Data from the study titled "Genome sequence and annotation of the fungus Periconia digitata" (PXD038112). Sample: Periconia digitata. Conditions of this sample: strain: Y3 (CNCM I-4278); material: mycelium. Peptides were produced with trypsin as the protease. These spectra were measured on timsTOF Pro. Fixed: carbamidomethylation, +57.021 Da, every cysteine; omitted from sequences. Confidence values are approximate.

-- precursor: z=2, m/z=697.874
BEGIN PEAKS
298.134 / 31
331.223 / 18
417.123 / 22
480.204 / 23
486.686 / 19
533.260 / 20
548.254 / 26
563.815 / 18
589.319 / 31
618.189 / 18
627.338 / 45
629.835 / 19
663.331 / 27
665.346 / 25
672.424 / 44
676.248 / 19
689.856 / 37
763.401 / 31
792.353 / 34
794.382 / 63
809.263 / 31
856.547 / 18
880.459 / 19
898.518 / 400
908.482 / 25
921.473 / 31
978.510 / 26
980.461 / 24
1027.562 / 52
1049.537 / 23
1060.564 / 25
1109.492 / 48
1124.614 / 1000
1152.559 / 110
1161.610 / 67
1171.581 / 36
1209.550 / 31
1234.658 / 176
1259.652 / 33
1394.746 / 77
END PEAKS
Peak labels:
mz,ion
672.424,y6+
898.518,y8+ +PE
1027.562,y9+ +E
1124.614,y10+ +P
1234.658,y11-H2O+
480.204,b5-NH3+
1394.746,p+
665.346,PEPEIV internal
Top hit: AAQPEPEIVELAK
Chance of being right: 0.75
Alternative assignments: none close
Observed mass: 1393.733 Da